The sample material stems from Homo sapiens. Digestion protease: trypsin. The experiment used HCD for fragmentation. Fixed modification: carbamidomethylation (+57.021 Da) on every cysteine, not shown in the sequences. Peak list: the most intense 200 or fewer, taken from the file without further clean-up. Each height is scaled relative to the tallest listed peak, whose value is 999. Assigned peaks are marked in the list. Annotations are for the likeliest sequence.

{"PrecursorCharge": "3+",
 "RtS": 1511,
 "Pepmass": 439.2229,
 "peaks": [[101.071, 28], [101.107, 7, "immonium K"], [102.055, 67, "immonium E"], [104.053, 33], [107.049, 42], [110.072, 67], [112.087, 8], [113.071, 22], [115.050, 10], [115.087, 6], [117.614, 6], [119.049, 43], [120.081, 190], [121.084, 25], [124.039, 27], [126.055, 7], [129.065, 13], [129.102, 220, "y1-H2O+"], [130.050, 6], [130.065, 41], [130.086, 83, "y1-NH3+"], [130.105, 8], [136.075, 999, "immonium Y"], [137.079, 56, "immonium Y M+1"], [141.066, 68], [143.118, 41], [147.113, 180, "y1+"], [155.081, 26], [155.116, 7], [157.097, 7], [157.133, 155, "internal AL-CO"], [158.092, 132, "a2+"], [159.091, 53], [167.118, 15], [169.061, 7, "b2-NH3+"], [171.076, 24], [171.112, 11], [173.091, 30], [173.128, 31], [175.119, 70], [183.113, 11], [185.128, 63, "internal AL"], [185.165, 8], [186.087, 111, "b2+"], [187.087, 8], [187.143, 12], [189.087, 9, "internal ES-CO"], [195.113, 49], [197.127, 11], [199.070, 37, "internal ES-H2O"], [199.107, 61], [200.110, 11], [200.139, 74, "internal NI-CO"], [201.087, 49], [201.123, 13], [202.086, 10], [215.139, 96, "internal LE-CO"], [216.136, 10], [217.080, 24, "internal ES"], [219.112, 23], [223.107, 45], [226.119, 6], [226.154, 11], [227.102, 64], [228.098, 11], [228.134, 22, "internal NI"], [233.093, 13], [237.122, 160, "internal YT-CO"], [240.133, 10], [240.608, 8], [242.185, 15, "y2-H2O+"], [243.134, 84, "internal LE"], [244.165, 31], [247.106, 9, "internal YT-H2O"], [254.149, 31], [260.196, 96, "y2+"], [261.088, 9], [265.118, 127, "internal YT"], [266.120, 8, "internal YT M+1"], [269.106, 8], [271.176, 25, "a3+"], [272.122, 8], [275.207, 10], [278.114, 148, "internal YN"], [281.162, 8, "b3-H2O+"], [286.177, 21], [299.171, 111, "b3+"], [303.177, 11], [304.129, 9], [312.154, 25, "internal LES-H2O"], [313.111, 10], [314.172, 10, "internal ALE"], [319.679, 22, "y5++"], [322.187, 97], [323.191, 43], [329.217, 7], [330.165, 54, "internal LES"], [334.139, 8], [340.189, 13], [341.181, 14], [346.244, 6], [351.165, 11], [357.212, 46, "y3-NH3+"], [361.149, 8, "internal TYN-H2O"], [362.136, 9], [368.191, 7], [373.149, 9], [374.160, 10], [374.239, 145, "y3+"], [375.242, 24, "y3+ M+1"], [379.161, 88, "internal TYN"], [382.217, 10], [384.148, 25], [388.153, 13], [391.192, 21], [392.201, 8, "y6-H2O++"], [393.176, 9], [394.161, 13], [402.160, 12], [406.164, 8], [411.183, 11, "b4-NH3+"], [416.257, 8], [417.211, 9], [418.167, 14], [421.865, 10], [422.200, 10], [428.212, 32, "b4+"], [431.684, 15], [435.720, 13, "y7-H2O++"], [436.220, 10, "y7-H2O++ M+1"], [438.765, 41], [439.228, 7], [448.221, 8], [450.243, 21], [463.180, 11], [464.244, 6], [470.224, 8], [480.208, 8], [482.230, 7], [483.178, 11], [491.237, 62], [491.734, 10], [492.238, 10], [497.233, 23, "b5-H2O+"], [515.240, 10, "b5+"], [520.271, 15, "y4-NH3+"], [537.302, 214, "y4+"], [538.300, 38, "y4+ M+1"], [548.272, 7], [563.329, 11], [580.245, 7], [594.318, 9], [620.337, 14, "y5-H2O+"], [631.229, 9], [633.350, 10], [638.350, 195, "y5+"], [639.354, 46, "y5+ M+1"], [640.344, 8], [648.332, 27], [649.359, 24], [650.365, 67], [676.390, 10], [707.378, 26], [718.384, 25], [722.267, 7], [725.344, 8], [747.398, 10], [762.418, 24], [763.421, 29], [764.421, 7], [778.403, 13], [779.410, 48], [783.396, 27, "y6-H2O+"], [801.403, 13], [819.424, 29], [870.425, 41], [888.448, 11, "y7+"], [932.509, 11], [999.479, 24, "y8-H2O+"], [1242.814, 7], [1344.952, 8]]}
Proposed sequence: NALESYTYNIK [confident, 99%]
Molecular formula: C59H90N14O20; Error: +1.0 ppm; Organism: Homo sapiens; Precursor neutral mass: 1314.647 Da; Order not fixed by the main ion series: N1-A2